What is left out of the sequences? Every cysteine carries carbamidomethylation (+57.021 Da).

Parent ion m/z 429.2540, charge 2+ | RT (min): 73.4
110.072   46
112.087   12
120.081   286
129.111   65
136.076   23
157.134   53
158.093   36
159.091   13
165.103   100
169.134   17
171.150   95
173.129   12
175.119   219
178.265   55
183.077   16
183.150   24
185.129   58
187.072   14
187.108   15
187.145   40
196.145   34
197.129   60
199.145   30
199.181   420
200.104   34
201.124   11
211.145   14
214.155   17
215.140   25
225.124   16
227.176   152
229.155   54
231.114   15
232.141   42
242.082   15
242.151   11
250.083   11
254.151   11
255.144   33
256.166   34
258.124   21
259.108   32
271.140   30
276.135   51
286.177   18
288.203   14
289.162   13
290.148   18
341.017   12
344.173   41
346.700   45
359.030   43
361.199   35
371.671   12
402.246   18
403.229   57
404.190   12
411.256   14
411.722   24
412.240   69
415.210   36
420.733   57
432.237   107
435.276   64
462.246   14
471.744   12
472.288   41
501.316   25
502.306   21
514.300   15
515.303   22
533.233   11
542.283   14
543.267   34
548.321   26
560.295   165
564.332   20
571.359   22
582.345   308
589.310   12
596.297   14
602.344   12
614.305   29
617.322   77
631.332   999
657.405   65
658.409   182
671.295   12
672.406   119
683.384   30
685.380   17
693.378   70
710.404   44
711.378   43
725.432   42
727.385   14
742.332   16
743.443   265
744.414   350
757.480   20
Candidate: ILAQAWR - 0.99
Elemental formula: C40H64N12O9 | Error: +1.8 ppm | Backbone bonds with an ion: 6 of 6 | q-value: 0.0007 | From protein: Membrane dipeptidase protein (RHE_CH03991, Q2K351) | Protein's organism: Rhizobium etli | Observed mass: 856.493 Da
What each peak is: 112.087 [imm R-NH3] | 157.134 [internal LA-CO] | 158.093 [y1-NH3] | 159.091 [imm W] | 175.119 [y1] | 185.129 [internal LA] | 199.181 [a2] | 200.104 [internal AQ] | 227.176 [b2] | 258.124 [internal AW] | 271.140 [internal AQA] | 344.173 [y2-NH3] | 361.199 [y2] | 415.210 [y3-NH3] | 432.237 [y3] | 542.283 [y4-H2O] | 543.267 [y4-NH3] | 560.295 [y4] | 614.305 [y5-NH3] | 631.332 [y5] | 683.384 [b6] | 727.385 [y6-NH3] | 744.414 [y6]
Probably co-isolated: VVGVVLGGR/2 at m/z 428.27, with 199.145 [b2] | 232.141 [y2] | 256.166 [b3] | 289.162 [y3] | 402.246 [y4] | 501.316 [y5] | 657.405 [y7]

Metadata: Organism of origin: Rhizobium etli CFN 42. The sample: strain: CFN42; material: free-living cells; setting: free-living culture; time: 6 h growth; medium: minimal medium with ammonium chloride and succinate. The peptides come from proteins digested with trypsin. Precursors were fragmented using HCD; instrument: LTQ.